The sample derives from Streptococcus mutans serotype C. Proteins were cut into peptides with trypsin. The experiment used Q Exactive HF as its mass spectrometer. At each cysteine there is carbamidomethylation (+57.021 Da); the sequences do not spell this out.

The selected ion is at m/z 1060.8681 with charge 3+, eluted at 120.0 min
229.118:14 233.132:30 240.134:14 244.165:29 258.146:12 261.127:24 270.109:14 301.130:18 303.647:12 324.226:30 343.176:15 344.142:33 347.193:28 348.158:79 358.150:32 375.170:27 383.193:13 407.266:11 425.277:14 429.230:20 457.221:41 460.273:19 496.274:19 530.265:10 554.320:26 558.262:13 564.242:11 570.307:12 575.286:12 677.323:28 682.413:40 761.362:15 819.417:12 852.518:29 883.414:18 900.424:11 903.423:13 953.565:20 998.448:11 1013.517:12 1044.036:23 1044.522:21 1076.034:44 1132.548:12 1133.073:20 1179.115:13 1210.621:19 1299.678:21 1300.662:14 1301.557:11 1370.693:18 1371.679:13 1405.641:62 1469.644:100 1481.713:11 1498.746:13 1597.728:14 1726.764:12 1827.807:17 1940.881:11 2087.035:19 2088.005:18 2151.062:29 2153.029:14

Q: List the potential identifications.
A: SLM[Oxidation]INWGVIPILTEKPASTDDM[Oxidation]FEIAEK (prob. 99%)

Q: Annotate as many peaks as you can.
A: 258.15 -> y2-H2O; 324.23 -> int(IPI); 343.18 -> int(WGV); 347.19 -> y3; 348.16 -> b3; 358.15 -> int(NWG); 375.17 -> int(M[Oxidation]IN); 425.28 -> int(PILT); 457.22 -> int(NWGV); 460.27 -> y4; 554.32 -> int(PILTE); 558.26 -> b5-NH3; 575.29 -> b5; 682.41 -> int(PILTEK); 761.36 -> b6; 819.42 -> y7-CH4SO; 883.41 -> y7; 900.42 -> b8-NH3; 998.45 -> y8; 1013.52 -> b9-NH3; 1076.03 -> y19++; 1210.62 -> y22++; 1301.56 -> y11; 1405.64 -> y13-CH4SO; 1469.64 -> y13; 1481.71 -> y26-H2O++; 1597.73 -> y14; 1726.76 -> y15; 1827.81 -> y16; 1940.88 -> y17; 2151.06 -> y19

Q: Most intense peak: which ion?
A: The annotation at m/z 1469.644 is y13, which stands for the last 13 residues (PASTDDMFEIAEK), charge 1+.